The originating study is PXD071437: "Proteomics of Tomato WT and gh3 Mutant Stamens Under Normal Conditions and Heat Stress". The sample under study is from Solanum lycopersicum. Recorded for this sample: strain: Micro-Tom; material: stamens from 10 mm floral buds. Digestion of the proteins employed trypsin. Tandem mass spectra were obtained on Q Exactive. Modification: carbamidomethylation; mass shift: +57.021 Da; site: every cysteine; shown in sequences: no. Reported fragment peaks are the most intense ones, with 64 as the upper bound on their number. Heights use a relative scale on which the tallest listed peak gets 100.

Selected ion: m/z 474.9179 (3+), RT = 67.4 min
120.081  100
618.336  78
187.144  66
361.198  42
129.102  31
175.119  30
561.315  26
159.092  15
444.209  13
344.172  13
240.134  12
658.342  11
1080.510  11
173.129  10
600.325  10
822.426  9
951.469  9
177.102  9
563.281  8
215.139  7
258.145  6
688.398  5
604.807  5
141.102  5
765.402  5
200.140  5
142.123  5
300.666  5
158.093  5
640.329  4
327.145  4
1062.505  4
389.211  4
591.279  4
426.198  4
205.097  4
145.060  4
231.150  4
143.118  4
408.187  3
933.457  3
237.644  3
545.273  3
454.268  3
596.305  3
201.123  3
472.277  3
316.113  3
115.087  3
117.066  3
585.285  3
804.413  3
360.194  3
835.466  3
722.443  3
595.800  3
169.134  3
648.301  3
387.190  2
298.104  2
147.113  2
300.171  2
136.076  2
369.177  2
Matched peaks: 175.119 y1, 361.198 y2, 237.644 y3 2+, 561.315 y4, 618.336 y5, 765.402 y6, 822.426 y7, 951.469 y8, 1080.510 y9, 604.807 y10 2+, 215.139 b2, 472.277 b4, 658.342 b6, 158.093 y1-NH3, 344.172 y2-NH3, 600.325 y5-H2O, 300.666 y5-H2O 2+, 804.413 y7-H2O, 933.457 y8-H2O, 1062.505 y9-H2O, 595.800 y10-H2O 2+, 454.268 b4-H2O, 640.329 b6-H2O, 187.144 a2, 117.066 GS-CO internal, 145.060 GS internal, 173.129 SL-CO internal, 177.102 GF-CO internal, 201.123 SL internal, 205.097 GF internal, 240.134 KE-H2O internal, 258.145 KE internal, 298.104 EEG-H2O internal, 300.171 LW internal, 316.113 EEG internal, 369.177 KEE-H2O internal, 387.190 KEE internal, 444.209 KEEG internal, 120.081 imm F, 159.092 imm W, 596.305 y10-H2O 2+ isotope
Sequence: TIKEEGFGSLWR
Confidence: 0.99
Runners-up: none in contention
Molecular formula: C65H99N17O19; Monoisotopic mass: 1421.7303 Da; Matched intensity: 83%; Precursor neutral mass: 1421.732 Da